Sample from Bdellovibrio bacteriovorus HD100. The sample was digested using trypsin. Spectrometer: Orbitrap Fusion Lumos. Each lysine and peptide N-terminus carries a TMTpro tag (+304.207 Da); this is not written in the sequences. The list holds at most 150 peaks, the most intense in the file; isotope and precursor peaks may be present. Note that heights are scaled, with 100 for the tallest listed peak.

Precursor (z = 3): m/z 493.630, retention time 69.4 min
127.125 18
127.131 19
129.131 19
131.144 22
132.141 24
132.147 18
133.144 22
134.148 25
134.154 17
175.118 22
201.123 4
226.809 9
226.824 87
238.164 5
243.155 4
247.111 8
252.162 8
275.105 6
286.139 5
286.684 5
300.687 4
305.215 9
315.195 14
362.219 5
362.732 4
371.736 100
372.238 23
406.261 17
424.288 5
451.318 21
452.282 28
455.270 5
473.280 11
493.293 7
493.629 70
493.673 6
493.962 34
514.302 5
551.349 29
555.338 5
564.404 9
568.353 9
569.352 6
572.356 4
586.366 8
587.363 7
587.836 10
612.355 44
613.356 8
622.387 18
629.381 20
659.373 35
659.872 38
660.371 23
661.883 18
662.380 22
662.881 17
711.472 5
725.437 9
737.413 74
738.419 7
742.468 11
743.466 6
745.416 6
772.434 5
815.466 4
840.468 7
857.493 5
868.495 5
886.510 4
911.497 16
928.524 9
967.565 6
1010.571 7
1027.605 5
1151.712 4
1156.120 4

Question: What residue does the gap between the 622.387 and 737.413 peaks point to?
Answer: The residue matching the gap of 115.026 is aspartate (D), residue mass 115.027.

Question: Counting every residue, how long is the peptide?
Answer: 11 amino acid residues.

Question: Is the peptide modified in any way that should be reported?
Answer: Nope.

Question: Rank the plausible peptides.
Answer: FVADIGGALRR
Confidence: 0.99
Lower-ranked matches: none close

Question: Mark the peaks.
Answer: 175.118 [y_1], 572.356 [y_5], 286.684 [y_5^2+], 629.381 [y_6], 315.195 [y_6^2+], 742.468 [y_7], 371.736 [y_7^2+], 857.493 [y_8], 928.524 [y_9], 1027.605 [y_10], 514.302 [y_10^2+], 452.282 [b_1], 551.349 [b_2], 622.387 [b_3], 737.413 [b_4], 555.338 [y_5-NH3], 612.355 [y_6-NH3], 725.437 [y_7-NH3], 840.468 [y_8-NH3], 911.497 [y_9-NH3], 1010.571 [y_10-NH3], 424.288 [a_1], 493.629 [precursor^3+], 286.139 [internal VAD], 305.215 [whole tag], 127.125 [reporter ion], 127.131 [reporter ion], 129.131 [reporter ion], 131.144 [reporter ion], 132.141 [reporter ion], 132.147 [reporter ion], 133.144 [reporter ion], 134.148 [reporter ion], 134.154 [reporter ion], 372.238 [y_7^2+ iso1], 493.962 [precursor^3+ iso1], 613.356 [y_6-NH3 iso1], 738.419 [b_4 iso1], 743.466 [y_7 iso1]